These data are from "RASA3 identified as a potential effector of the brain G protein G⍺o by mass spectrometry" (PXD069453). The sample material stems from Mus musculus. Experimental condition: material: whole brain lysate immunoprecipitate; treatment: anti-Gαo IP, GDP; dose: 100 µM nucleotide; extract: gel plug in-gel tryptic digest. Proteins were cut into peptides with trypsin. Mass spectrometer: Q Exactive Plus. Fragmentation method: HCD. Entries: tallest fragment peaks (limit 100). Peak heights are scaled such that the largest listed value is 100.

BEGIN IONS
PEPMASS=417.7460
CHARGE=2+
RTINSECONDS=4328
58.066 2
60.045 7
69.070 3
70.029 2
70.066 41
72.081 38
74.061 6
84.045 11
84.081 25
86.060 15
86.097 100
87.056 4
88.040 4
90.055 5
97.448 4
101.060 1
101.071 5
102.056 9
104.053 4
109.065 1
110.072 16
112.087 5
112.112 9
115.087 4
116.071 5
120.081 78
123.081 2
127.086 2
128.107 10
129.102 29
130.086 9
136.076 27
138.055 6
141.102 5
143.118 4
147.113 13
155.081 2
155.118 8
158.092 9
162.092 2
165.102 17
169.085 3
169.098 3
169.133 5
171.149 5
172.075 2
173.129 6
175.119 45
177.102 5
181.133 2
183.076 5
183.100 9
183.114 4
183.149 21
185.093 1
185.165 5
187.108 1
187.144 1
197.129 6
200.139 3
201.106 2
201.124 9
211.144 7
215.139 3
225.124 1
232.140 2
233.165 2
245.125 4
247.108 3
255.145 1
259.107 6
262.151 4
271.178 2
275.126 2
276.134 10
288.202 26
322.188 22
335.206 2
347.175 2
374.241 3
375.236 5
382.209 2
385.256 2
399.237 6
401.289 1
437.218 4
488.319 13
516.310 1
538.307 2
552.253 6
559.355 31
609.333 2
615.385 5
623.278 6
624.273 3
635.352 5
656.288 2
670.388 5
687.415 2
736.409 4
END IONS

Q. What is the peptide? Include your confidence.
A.
#1 FQALISR (99%)

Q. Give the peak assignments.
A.
60.045: immonium S
84.045: immonium Q-NH3
86.097: immonium L/I
101.071: immonium Q
112.087: immonium R-NH3
120.081: immonium F
158.092: y1-NH3
175.119: y1
245.125: y2-NH3
259.107: b2-NH3
262.151: y2
271.178: y5-H2O²⁺
276.134: b2
335.206: y6-H2O²⁺
347.175: b3
375.236: y3
488.319: y4
559.355: y5
670.388: y6-NH3
687.415: y6